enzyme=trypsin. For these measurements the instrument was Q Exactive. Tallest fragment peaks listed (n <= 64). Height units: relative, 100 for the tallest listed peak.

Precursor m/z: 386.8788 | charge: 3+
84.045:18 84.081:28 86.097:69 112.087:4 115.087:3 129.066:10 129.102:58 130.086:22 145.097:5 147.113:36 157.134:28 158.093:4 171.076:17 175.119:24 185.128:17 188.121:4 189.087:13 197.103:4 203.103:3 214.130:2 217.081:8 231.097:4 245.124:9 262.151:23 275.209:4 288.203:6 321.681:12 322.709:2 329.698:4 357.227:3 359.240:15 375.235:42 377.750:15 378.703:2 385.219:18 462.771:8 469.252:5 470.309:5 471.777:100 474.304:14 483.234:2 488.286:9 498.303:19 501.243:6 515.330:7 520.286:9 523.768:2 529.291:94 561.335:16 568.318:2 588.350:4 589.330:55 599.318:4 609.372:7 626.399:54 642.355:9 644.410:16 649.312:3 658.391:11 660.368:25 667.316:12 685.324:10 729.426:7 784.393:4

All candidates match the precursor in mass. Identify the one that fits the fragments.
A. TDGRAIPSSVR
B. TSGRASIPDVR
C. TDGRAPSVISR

The answer is TDGRAPSVISR, option C.

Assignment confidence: very strong
Fragment annotation:
471.777 y9 2+
529.291 y10 2+
86.097 L/I immonium
375.235 y3
175.119 y1
262.151 y2
561.335 y5
474.304 y4
189.087 a2
667.316 b7-H2O
658.391 y6
685.324 b7
520.286 y10-H2O 2+
245.124 y2-NH3
217.081 b2
462.771 y9-H2O 2+
729.426 y7
501.243 b5
158.093 y1-NH3
329.698 y6 2+
784.393 b8
112.087 R-NH3 immonium
188.121 y3 2+
357.227 y3-H2O
214.130 internal GR
483.234 b5-H2O